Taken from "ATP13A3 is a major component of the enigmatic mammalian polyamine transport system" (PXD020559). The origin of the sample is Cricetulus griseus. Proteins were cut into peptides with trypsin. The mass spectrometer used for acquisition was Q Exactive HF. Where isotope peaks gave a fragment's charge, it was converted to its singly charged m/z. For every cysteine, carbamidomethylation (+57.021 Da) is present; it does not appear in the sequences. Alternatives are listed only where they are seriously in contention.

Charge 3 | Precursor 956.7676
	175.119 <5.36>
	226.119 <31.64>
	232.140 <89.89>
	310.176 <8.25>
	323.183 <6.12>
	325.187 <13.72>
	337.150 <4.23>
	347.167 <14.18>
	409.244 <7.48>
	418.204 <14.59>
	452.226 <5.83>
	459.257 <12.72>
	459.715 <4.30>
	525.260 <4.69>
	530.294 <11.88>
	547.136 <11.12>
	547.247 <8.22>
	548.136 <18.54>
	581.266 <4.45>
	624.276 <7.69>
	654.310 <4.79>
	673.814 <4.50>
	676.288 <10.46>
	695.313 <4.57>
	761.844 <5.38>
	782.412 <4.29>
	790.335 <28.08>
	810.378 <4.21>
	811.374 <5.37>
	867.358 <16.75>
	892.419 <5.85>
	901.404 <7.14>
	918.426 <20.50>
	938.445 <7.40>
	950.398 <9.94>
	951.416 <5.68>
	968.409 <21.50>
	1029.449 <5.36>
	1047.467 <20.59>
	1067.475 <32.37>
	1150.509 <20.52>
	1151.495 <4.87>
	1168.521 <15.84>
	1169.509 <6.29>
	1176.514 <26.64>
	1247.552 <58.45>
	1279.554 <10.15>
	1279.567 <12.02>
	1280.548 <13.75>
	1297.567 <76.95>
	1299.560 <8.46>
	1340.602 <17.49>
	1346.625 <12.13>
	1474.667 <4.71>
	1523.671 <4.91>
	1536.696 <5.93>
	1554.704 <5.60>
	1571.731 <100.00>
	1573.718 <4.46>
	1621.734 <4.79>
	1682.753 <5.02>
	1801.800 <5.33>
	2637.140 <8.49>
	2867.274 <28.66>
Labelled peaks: 175.119 -> y1 +R, 232.140 -> y2 +G, 347.167 -> y3 +N(deam), 418.204 -> y4 +A, 547.247 -> y5 +E, 676.288 -> y6 +E, 790.335 -> y7 +N, 918.426 -> y8 +K, 459.715 -> y8^2+, 1047.467 -> y9 +E, 1176.514 -> y10 +E, 1247.552 -> y11 +A, 624.276 -> y11^2+, 1346.625 -> y12 +V, 673.814 -> y12^2+, 1474.667 -> y13 +Q, 1571.731 -> y14 +P, 1801.800 -> y16 +TE, 901.404 -> y16^2+, 323.183 -> b3 +KGH, 452.226 -> b4 +E, 581.266 -> b5 +E, 695.313 -> b6 +N, 867.358 -> b8 +GD, 968.409 -> b9 +T, 1067.475 -> b10 +V, 1168.521 -> b11 +T, 1297.567 -> b12 +E, 761.844 -> b14^2+ +PQ, 1621.734 -> b15 +V, 811.374 -> b15^2+, 2637.140 -> b24, 1029.449 -> y9-H2O, 1554.704 -> y14-NH3, 1682.753 -> y15-H2O, 892.419 -> y16-H2O^2+, 950.398 -> b9-H2O, 1150.509 -> b11-H2O, 1151.495 -> b11-NH3, 1279.554 -> b12-H2O, 1280.548 -> b12-NH3, 226.119 -> internal PQ, 325.187 -> internal PQV, 654.310 -> internal PQVAEE
Sequence: KGHEENGDTVTEPQVAEEKNEEAN(deam)GR
Certainty: firm, 99%
Alternative assignments: none close
Modified residues: deamidation on N24
Formula: C115H182N36O50
Calculated monoisotopic mass: 2867.2806 Da
Precursor mass error: +0.1 ppm